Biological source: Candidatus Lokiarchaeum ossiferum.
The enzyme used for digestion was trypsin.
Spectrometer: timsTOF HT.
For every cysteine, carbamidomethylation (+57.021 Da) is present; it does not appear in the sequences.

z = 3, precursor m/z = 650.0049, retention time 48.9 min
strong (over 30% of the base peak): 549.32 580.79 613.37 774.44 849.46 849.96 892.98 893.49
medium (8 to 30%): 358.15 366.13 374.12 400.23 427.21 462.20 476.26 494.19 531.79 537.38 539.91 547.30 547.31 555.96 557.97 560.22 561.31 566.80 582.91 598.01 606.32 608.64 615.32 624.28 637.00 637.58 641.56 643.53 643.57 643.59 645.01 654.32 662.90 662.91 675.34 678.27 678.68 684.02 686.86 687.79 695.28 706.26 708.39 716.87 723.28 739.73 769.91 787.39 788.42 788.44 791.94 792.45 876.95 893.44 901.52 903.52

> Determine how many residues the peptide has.
The peptide has 17 residues.

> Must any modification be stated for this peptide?
No, none.

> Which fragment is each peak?
675.34 = y6, 788.42 = y7 +I, 901.52 = y8 +I, 549.32 = y10++ +PV, 613.37 = y11++ +K, 662.91 = y12++ +V, 791.94 = y14++ +EE, 849.46 = y15++ +D, 892.98 = y16++ +S, 366.13 = b3 +YSD, 723.28 = b6 +EEV, 580.79 = b10++, 695.28 = a6, 374.12 = int DEE, 792.45 = y14++ isotope, 849.96 = y15++ isotope

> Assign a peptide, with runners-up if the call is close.
YSDEEVKPVIIDWGVAK
Assignment confidence: very high, 99%

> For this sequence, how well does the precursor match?
The deviation from the calculated m/z of 650.0069 is -3.1 ppm.